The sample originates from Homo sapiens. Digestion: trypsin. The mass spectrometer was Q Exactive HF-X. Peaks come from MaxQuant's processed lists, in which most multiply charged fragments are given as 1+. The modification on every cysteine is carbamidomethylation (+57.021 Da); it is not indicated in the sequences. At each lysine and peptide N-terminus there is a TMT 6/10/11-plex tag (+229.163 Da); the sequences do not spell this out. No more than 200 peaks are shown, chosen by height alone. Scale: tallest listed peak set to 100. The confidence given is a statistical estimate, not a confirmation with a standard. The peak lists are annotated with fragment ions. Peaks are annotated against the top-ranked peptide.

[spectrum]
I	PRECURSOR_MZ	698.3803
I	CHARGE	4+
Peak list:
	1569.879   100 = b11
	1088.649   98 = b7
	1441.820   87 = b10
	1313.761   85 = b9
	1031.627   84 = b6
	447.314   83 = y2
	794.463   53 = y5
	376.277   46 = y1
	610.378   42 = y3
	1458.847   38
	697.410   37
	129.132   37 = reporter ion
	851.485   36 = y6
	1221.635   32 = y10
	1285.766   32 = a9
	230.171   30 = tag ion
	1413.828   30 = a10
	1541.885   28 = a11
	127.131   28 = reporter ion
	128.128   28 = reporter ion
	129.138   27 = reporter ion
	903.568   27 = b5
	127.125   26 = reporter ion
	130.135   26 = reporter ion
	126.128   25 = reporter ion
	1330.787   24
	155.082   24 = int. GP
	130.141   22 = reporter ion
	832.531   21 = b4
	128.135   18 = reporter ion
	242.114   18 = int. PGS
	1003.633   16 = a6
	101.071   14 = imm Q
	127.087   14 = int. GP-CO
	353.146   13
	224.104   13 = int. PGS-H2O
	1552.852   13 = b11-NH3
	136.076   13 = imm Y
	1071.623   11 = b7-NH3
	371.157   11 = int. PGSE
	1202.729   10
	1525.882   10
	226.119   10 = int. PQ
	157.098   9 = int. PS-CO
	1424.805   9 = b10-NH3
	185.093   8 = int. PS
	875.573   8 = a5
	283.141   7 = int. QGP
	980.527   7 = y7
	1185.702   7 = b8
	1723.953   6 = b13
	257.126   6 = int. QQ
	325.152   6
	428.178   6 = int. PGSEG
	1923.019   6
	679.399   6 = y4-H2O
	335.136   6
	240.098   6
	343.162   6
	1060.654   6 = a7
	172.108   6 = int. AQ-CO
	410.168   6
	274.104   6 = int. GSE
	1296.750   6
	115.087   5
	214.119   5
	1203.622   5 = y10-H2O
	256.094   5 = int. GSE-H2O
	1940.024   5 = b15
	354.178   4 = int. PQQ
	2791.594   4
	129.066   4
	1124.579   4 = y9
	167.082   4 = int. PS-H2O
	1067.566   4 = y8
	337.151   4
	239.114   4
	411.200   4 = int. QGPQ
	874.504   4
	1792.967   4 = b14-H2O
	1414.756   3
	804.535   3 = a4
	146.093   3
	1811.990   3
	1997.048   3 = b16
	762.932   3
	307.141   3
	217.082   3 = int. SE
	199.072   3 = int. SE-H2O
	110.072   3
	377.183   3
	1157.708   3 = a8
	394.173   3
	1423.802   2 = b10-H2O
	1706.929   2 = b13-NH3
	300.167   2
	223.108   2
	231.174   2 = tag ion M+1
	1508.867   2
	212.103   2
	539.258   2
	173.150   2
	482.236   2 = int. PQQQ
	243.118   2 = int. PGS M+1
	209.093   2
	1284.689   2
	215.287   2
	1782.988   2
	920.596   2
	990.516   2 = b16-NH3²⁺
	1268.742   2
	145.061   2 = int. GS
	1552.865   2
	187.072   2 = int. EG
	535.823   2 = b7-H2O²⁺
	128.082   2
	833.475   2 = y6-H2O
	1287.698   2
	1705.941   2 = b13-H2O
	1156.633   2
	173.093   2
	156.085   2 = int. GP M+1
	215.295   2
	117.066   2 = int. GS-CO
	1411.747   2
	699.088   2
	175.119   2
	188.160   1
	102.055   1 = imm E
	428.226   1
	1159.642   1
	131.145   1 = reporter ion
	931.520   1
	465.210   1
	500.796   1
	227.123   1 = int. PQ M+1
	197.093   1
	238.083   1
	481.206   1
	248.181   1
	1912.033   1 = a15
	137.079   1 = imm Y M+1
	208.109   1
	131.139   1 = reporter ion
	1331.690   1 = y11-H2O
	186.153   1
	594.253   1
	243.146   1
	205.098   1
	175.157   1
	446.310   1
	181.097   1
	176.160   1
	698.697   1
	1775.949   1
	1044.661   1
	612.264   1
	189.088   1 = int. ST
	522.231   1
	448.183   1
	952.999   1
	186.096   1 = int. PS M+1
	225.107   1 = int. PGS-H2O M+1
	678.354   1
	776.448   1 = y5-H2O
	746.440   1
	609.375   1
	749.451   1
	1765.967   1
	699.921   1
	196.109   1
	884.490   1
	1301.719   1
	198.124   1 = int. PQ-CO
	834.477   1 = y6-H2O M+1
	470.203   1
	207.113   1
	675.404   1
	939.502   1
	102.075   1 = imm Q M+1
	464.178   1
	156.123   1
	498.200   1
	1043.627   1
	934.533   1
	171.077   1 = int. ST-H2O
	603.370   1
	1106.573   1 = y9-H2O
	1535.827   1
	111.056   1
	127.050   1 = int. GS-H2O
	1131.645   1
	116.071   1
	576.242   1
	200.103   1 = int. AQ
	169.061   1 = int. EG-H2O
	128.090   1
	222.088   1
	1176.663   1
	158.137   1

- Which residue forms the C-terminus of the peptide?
  Lysine (K)

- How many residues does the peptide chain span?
  The peptide has 21 residues.

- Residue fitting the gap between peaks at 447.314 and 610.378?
  A residue mass of 163.063, that of tyrosine (Y), matches the observed gap of 163.064.

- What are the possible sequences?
  GSTKAQGPQQQPGSEGPSYAK
Probability: 99%

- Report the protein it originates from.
  Mitochondrial import inner membrane translocase subunit TIM50 (TIMM50, Q3ZCQ8), residues 44 to 64.

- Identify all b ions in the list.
  b4, b5, b6, b7, b8, b9, b10, b11, b13, b15 and b16.